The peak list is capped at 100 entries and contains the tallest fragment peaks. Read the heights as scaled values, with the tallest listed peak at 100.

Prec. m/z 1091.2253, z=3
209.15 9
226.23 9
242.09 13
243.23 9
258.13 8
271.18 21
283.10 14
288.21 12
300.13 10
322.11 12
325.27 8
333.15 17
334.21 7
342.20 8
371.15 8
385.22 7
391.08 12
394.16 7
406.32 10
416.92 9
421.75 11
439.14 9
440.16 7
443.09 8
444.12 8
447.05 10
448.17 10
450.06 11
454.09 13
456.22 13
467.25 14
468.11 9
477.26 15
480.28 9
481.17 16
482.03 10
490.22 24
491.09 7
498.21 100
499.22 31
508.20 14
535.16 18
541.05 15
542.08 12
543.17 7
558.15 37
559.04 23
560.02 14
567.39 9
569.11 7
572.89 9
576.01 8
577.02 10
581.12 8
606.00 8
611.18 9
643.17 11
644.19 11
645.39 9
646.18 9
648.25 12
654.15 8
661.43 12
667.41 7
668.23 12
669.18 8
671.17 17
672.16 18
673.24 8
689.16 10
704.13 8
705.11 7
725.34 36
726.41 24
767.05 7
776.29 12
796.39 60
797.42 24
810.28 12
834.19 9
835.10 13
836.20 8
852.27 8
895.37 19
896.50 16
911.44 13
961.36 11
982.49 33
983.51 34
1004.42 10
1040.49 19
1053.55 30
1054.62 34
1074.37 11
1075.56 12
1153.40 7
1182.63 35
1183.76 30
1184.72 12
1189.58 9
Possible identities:
1) AHISVPVQEISFLELQEPTIETGFEAC[+57.0215]VK (0.99)
Mods: carbamidomethylation on C27
Calculated mass: 3270.6482 Da
Intensity explained: 12%
Backbone bonds with an ion: 11 of 28
From protein: Sirohydrochlorin ferrochelatase (sirB, O34632)
Species: Bacillus subtilis
Observed mass: 3270.654 Da
Order not fixed by the main ion series: A1-H2, S4-V5, P6-Q8, E9-F12, L13-T19, G23-E25, C27-K29
Peak labels: 209.15 [b2] | 322.11 [b3] | 406.32 [y3] | 416.92 [b8 2+] | 477.26 [y4] | 508.20 [b5] | 767.05 [b14-H2O 2+] | 810.28 [y7] | 911.44 [y8] | 961.36 [b17 2+ or b9] | 982.49 [y17 2+] | 1040.49 [y9] | 1153.40 [y10]

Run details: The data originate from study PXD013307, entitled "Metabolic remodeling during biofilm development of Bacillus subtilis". This sample is of Bacillus subtilis subsp. subtilis NCIB 3610 = ATCC 6051 = DSM 10 origin. Experimental condition: strain: NCIB 3610; material: pellicle biofilm cells; time: 28 h. Digest: trypsin. Fragmentation was carried out by HCD. The fragment scans are low resolution (about ±0.5 m/z).